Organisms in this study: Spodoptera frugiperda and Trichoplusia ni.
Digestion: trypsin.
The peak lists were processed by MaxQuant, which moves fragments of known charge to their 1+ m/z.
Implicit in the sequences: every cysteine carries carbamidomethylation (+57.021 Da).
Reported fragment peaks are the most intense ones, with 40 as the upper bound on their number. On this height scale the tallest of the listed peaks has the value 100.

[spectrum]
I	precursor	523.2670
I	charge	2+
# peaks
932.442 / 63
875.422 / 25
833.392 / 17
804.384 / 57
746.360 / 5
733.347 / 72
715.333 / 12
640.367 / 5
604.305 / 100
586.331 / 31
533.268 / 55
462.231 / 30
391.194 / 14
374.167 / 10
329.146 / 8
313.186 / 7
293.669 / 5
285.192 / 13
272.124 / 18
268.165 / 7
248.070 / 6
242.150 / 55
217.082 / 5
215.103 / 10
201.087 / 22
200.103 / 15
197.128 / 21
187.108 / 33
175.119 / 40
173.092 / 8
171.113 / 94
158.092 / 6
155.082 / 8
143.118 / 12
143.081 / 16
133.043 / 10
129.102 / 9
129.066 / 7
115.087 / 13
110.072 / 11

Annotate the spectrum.
115.09 is int AA-CO, 129.07 is int GA, 143.08 is int AA, 143.12 is a_2, 158.09 is y_1-NH3, 171.11 is b_2, 173.09 is int AE-CO, 175.12 is y_1, 200.10 is int GAA, 201.09 is int AE, 217.08 is int SE, 242.15 is b_3, 272.12 is int AAE, 285.19 is a_4, 313.19 is b_4, 329.15 is int GAAE, 374.17 is y_3-NH3, 391.19 is y_3, 462.23 is y_4, 533.27 is y_5, 604.31 is y_6, 715.33 is y_7-H2O, 733.35 is y_7, 804.38 is y_8, 875.42 is y_9, 932.44 is y_10

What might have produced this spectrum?
LGAAEAAASER - 0.99

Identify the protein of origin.
Citron rho-interacting kinase isoform X1 (LOC118274719, A0A9R0DCT7, Spodoptera frugiperda), residues 1079 to 1089 (shared; other genes: 1).

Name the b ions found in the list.
b2, b3 and b4.